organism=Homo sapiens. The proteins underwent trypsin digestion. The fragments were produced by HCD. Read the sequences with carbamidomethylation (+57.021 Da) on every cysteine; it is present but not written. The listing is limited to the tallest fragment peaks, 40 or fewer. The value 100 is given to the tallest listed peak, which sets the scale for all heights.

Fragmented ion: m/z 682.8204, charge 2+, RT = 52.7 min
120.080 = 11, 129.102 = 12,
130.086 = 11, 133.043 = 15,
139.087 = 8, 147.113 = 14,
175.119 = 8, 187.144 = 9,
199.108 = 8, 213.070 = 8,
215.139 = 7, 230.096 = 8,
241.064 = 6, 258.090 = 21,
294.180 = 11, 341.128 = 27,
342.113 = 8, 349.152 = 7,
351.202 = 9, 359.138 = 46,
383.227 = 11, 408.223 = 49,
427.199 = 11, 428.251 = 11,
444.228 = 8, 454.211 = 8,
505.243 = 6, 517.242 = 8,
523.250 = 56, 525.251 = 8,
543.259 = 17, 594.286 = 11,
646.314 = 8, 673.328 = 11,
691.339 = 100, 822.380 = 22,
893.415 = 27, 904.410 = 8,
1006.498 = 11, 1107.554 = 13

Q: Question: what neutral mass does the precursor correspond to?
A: It comes to 1363.626 Da, via (m/z − 1.00728) × 2.

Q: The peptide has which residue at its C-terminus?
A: Lysine, K.

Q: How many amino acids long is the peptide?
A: Number of residues: 13.

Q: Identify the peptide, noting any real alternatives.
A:
1) CPTLAMPAN[+0.9840]GGFK - 99%

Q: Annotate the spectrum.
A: immonium F 120.080, y1-H2O 129.102, y1-NH3 130.086, a1 133.043, y1 147.113, TL-CO internal 187.144, PT internal 199.108, TL internal 215.139, a2 230.096, b2 258.090, y2 294.180, b3-H2O 341.128, y3 351.202, b3 359.138, PTLA internal 383.227, y4 408.223, b4-H2O 454.211, y5 523.250, b5-H2O 525.251, b5 543.259, y6 594.286, y7 691.339, y8 822.380, y9 893.415, y10 1006.498, y11 1107.554